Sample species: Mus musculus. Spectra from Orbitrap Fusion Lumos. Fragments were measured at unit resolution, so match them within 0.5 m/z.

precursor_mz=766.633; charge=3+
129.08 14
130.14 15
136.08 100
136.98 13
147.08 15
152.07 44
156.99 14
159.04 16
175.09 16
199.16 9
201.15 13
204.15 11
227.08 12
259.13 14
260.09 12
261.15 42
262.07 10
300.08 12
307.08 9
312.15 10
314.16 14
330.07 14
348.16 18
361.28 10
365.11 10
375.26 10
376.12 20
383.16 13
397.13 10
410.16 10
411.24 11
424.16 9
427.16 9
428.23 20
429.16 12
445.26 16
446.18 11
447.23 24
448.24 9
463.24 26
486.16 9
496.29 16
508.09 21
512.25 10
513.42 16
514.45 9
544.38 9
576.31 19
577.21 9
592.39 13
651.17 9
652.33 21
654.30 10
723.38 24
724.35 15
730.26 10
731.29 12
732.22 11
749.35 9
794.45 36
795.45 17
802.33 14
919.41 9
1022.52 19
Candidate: S(ph)PESLSS(ph)PAMEDLAM(ox)EWGGK
Estimated probability: 0.45
Other contenders: SPESLS(ph)S(ph)PAMEDLAM(ox)EWGGK, probability 0.20; SPES(ph)LSS(ph)PAMEDLAM(ox)EWGGK, probability 0.20; S(ph)PESLS(ph)SPAMEDLAM(ox)EWGGK, probability 0.05
Source protein: Microtubule-associated protein 1A (Map1a, Q9QYR6) | Protein positions: 1310-1329 | Precursor neutral mass: 2296.877 Da
Assignments under the best match:
* 261.15 = y3
* 794.45 = y7
* 447.23 = y4
* 723.38 = y6
* 376.12 = b3-H2O
* 576.31 = y5
* 1022.52 = y9
* 795.45 = y7 iso1
* 159.04 = imm W
* 496.29 = b5-H3PO4
* 130.14 = y1-NH3
* 147.08 = y1
* 383.16 = b4-H3PO4
* 204.15 = y2
* 577.21 = y5 iso1
* 448.24 = y4 iso1